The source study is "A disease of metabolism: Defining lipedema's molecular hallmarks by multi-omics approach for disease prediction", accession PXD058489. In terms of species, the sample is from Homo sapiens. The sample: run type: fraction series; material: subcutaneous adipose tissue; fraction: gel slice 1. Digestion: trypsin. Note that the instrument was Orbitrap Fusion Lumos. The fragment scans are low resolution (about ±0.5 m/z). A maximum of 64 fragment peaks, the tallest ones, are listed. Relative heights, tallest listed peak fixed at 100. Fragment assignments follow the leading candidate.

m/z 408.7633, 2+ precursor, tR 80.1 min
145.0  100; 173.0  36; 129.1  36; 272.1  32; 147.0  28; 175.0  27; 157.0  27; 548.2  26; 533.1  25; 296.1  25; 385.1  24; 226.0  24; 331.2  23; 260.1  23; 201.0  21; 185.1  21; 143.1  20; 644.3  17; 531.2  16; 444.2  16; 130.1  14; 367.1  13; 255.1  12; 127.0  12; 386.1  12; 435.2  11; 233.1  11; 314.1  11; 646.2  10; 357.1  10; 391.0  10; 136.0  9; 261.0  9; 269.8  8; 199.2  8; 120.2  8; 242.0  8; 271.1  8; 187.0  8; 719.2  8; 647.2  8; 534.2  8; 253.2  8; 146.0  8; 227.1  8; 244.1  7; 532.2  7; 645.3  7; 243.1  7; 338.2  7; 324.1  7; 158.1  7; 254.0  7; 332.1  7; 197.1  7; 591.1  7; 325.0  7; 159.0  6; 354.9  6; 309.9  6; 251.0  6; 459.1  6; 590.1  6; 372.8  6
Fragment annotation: y1 +K 147.0 | y2 +L 260.1 | y3 +A 331.2 | y4 +I 444.2 | y5 +S 531.2 | y6 +L 644.3 | b2 +TA 173.0 | y1-H2O 129.1 | a2 145.0 | y5 isotope 532.2 | y6 isotope 645.3
Possible identities:
1. TALSIALK	99%
Chemical formula: C37H69N9O11; Theoretical neutral mass: 815.5117 Da; Intensity explained: 33%; Protein: KN motif and ankyrin repeat domain-containing protein 4 (KANK4, Q5T7N3); Location: 965-972; Species: Homo sapiens